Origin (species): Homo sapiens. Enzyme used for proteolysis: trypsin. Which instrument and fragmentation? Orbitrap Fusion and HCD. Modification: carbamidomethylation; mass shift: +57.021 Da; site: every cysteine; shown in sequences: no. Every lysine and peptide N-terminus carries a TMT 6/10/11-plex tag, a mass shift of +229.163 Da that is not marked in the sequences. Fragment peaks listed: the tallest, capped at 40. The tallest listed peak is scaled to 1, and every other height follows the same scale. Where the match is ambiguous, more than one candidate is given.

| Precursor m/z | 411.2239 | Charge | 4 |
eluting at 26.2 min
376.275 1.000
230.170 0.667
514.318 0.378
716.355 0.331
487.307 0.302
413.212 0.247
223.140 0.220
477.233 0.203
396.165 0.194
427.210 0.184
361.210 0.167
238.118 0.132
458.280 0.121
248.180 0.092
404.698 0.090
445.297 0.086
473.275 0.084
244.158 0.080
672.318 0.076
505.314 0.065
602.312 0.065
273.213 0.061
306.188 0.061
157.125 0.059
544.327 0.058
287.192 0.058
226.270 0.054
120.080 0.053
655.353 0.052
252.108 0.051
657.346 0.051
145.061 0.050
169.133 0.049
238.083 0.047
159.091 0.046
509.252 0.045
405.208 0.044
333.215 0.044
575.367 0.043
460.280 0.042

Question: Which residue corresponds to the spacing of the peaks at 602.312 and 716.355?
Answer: Delta = 114.043; match: asparagine (N) (residue mass 114.043).

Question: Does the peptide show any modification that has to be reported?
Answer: Negative.

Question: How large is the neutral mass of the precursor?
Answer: By the relation M = (m/z − 1.00728) × 4, M is 1640.866 Da.

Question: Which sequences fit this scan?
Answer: GWENHVEGQK (confidence 99%)

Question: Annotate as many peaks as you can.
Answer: immonium W (159.091) | intact tag (230.170) | y2-NH3++ (244.158) | b1 (287.192) | y1 (376.275) | b5++ (427.210) | b2 (473.275) | y2-NH3 (487.307) | y3-NH3 (544.327) | b3 (602.312) | b4 (716.355)

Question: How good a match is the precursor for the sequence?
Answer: The calculated m/z comes out at 411.2242, for an error of -0.7 ppm.

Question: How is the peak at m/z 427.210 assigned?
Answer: What appears at m/z 427.210 is b5++, namely the first 5 residues (GWENH), charge 2+.

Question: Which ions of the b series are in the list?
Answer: b1, b2, b3, b4 and b5.